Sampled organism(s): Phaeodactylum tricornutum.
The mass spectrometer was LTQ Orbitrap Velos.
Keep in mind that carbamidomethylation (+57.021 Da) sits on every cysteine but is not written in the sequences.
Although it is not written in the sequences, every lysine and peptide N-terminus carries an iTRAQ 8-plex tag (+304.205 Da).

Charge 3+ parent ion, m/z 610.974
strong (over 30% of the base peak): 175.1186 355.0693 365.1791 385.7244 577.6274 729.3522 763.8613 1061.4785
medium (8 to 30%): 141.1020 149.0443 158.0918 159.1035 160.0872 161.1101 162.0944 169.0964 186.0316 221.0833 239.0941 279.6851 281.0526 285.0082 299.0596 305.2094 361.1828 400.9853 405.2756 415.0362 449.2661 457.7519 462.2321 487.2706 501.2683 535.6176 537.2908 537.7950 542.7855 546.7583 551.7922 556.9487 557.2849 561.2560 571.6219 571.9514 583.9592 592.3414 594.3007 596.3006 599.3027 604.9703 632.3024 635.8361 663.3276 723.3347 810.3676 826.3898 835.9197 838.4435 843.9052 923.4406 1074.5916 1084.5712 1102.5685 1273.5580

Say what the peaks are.
158.0918 y1-NH3, 175.1186 y1, 279.6851 b2^2+, 305.2094 intact tag, 361.1828 y3, 365.1791 y7^2+, 385.7244 b4^2+, 457.7519 b6^2+, 501.2683 b7^2+, 542.7855 b8-H2O^2+, 551.7922 b8^2+, 561.2560 y5, 604.9703 precursor-H2O^3+, 632.3024 y6, 635.8361 b10^2+, 729.3522 y7, 1061.4785 y11, 1074.5916 a8, 1084.5712 b8-H2O, 1102.5685 b8, 1273.5580 y13

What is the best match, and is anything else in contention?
{"PRPDGSSTPAAEGER": "90%"}